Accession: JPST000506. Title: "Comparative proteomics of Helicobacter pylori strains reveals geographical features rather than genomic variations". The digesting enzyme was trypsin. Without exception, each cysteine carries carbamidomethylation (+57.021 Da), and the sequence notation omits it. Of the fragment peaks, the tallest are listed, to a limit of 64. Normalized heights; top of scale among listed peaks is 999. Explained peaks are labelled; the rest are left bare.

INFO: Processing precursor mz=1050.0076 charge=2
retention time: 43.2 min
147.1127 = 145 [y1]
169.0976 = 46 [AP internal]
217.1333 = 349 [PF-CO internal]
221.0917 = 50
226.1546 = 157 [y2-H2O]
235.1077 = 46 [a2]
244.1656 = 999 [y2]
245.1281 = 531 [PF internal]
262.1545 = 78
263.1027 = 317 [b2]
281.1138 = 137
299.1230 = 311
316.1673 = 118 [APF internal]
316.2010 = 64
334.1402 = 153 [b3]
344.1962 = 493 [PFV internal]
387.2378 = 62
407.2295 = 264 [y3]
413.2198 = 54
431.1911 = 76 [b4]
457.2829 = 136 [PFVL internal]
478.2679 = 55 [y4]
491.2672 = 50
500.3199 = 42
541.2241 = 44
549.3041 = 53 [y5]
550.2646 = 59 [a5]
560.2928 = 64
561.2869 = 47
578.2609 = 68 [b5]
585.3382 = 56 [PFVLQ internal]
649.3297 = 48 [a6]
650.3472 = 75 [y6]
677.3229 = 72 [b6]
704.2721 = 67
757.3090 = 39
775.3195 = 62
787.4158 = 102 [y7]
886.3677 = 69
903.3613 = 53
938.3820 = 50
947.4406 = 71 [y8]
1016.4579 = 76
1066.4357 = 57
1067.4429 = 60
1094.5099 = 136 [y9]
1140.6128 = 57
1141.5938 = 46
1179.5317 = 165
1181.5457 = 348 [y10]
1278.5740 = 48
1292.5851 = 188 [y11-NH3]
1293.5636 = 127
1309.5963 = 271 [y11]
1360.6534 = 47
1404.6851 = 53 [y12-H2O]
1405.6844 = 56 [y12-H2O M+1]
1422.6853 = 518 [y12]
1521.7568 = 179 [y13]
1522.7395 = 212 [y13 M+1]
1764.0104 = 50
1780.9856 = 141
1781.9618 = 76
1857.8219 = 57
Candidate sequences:
* FDAPFVLQSFCHTAAYPK (prob. 99%)
Modified residues: only the fixed ones | Molecular formula: C99H139N23O26S | Bonds covered: 16 of 17 | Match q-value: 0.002 | Organism: Helicobacter pylori | Precursor neutral mass: 2098.001 Da | Order taken from the database: F1-D2